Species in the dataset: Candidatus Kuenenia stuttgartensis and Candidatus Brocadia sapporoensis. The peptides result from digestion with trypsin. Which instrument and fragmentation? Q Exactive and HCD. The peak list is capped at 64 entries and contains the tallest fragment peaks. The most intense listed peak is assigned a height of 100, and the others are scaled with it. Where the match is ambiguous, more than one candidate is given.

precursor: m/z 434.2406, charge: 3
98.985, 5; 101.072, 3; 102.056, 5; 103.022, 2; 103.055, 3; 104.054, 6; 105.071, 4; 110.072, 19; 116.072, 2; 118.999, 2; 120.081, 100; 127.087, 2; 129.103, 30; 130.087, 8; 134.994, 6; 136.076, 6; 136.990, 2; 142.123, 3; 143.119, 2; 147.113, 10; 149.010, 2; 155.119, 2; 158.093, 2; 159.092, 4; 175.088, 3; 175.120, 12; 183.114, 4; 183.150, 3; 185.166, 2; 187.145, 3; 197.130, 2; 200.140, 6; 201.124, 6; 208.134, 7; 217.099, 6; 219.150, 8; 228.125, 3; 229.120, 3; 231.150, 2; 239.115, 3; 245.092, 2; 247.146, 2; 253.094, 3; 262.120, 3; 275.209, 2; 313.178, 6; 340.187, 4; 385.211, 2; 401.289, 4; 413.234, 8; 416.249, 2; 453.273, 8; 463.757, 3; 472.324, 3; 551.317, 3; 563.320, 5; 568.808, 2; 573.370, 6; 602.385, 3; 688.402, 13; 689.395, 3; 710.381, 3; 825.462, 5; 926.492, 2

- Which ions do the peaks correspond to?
  110.072 imm(H) | 120.081 imm(F) | 158.093 y1-NH3 | 175.120 y1 | 239.115 internal TH | 245.092 b2-NH3 | 253.094 internal HD | 262.120 b2 | 401.289 y3 | 413.234 y7++ | 463.757 y8++ | 472.324 y4 | 568.808 y10-NH3++ | 573.370 y5 | 688.402 y6 | 825.462 y7

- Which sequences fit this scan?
  FNLTHDTALLR (99%)